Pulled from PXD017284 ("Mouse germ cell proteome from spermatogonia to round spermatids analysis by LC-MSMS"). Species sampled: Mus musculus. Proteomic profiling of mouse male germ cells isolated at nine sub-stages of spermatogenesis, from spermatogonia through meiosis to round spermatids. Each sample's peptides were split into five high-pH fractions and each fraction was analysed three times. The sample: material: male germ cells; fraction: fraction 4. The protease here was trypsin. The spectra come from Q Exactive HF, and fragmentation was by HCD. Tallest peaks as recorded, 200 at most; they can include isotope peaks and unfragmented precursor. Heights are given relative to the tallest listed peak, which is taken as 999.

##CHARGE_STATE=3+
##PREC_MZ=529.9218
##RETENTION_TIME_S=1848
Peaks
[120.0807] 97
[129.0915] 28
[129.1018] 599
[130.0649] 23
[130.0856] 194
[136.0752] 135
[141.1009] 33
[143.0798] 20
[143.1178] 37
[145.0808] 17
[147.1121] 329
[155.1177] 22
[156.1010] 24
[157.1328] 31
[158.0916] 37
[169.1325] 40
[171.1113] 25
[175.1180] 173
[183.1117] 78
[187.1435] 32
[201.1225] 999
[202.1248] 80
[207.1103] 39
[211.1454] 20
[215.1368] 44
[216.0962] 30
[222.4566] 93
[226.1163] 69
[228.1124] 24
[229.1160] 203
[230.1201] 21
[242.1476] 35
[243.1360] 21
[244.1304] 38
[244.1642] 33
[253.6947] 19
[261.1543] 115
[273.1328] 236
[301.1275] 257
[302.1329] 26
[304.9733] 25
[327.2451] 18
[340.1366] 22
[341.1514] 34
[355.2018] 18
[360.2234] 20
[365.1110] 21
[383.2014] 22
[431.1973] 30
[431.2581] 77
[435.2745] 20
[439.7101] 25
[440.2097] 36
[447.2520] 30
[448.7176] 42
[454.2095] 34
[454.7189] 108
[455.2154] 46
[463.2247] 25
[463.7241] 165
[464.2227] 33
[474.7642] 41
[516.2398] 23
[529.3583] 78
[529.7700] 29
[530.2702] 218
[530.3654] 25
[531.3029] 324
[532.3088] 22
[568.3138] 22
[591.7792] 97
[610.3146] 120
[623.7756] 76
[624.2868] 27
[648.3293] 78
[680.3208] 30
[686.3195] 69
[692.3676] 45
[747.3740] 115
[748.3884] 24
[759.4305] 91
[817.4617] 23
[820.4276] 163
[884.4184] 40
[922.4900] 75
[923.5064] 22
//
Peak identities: 147.1121 -> y1 +K, 360.2234 -> y4 +GGV, 447.2520 -> y5 +S, 610.3146 -> y6 +Y, 747.3740 -> y7 +H, 884.4184 -> y8 +H, 516.2398 -> y9 2+ +M[Oxidation], 623.7756 -> y11 2+ +SQ, 680.3208 -> y12 2+ +L, 229.1160 -> b2 +DL, 129.1018 -> y1-H2O, 130.0856 -> y1-NH3, 591.7792 -> y11-CH4SO 2+, 686.3195 -> b6-H2O, 201.1225 -> a2, 136.0752 -> imm(Y), 202.1248 -> a2 iso1, 230.1201 -> b2 iso1
Top candidate: DLLSQM[Oxidation]HHYSGGVK
Chance of being right: 99%
Mods: oxidation on M6; Bond coverage: 9 of 13; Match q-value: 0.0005; Precursor neutral mass: 1586.744 Da; Stretches of unproven order: D1-L2, S4-Q5, G11-V13